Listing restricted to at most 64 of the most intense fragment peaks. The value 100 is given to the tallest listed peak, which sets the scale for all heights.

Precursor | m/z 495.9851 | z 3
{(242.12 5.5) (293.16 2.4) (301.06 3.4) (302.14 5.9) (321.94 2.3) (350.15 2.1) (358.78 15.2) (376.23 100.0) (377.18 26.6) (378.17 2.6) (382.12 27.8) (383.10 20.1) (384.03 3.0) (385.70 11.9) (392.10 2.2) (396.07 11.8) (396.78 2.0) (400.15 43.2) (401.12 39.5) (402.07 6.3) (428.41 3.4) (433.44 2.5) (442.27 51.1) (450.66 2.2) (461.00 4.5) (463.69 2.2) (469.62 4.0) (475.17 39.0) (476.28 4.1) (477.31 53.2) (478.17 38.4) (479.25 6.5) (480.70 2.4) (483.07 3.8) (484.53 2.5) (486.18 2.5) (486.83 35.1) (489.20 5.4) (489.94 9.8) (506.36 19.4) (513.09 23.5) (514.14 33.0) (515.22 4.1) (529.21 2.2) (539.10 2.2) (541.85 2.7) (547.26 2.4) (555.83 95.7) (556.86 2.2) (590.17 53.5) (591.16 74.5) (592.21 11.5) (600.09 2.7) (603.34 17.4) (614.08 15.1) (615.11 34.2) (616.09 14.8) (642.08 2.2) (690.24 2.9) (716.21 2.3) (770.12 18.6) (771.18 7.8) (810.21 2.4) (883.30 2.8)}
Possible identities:
1. [+229.1629]-AVELQLQVK[+229.1629], 0.99
Modifications: a TMT 6/10/11-plex tag on the N-terminus and a TMT 6/10/11-plex tag on K9
Molecular formula: C62[13C]8H122N14[15N]2O18
Calculated monoisotopic mass: 1484.9332 Da
Precursor mass error: +0.2 ppm
Share of listed intensity explained: 47%
Protein's organism: Mus musculus
Neutral mass: 1484.933 Da
Identified fragments:
m/z 301.06: b1+
m/z 358.78: y4++
m/z 376.23: y1+
m/z 377.18: y1+ isotope
m/z 382.12: b2-H2O+
m/z 385.70: b5++
m/z 400.15: b2+
m/z 442.27: b6++
m/z 475.17: y2+
m/z 476.28: y2+ isotope
m/z 489.94: parent-H2O+++
m/z 506.36: b7++
m/z 529.21: b3+
m/z 555.83: b8++
m/z 603.34: y3+
m/z 770.12: b5+
m/z 771.18: b5+ isotope
m/z 883.30: b6+

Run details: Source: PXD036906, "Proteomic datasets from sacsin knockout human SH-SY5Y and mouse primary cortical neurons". Source organism: Mus musculus. Digestion: trypsin. Ion dissociation was performed by CID. Fragment m/z values are accurate only to about 0.5.